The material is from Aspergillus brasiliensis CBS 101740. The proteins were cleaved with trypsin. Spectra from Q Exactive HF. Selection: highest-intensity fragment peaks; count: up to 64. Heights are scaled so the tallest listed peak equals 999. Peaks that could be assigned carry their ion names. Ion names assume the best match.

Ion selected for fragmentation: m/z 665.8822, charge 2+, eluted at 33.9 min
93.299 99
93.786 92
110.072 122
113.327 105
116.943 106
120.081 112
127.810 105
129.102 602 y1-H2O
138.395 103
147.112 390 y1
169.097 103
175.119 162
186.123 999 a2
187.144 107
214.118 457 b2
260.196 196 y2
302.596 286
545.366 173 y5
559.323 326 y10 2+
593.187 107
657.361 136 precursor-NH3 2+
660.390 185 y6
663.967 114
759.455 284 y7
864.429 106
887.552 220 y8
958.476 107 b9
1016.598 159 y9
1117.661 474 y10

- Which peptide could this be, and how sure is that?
  - NVTEKVDATLLK [secure]

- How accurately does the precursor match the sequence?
  The theoretical value, m/z 665.8825, yields a relative error of -0.4 ppm.

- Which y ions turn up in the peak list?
  y1, y2, y5, y6, y7, y8, y9 and y10.

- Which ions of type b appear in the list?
  b2 and b9.